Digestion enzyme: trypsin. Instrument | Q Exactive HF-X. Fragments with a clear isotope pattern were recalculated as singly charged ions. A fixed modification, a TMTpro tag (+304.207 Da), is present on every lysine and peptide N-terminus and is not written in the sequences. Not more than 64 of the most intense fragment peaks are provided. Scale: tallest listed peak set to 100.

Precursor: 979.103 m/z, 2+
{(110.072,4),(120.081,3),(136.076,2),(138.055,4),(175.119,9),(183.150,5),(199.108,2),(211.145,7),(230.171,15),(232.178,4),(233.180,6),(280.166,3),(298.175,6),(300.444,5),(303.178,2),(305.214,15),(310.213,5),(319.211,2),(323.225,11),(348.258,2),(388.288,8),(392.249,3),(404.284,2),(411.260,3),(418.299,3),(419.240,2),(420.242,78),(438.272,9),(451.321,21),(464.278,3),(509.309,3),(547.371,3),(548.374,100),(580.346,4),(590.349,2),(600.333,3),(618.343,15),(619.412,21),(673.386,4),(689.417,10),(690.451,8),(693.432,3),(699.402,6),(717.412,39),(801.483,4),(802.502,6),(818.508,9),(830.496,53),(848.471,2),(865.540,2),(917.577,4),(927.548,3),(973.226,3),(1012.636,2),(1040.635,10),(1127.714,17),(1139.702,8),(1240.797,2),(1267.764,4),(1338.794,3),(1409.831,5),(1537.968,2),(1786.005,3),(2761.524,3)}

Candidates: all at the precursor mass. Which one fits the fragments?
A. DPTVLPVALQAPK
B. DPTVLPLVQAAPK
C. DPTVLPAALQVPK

DPTVLPLVQAAPK, listed as B.

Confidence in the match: high, 99%
What each peak is: 183.150 -> int LP-CO, 199.108 -> int PT, 211.145 -> int LP, 280.166 -> int PTV-H2O, 298.175 -> int PTV, 305.214 -> intact tag, 310.213 -> int VLP, 392.249 -> a1, 411.260 -> int PTVL, 420.242 -> b1, 438.272 -> int PLVQ, 451.321 -> y1, 509.309 -> int PLVQA, 548.374 -> y2, 580.346 -> int PLVQAA, 590.349 -> a3, 600.333 -> b3-H2O, 618.343 -> b3, 619.412 -> y3, 689.417 -> a4, 690.451 -> y4, 699.402 -> b4-H2O, 717.412 -> b4, 801.483 -> y5-NH3, 802.502 -> a5, 818.508 -> y5, 830.496 -> b5, 917.577 -> y6, 927.548 -> b6, 1012.636 -> a7, 1040.635 -> b7, 1127.714 -> y8, 1139.702 -> b8, 1240.797 -> y9, 1267.764 -> b9, 1338.794 -> b10, 1409.831 -> b11, 1537.968 -> y12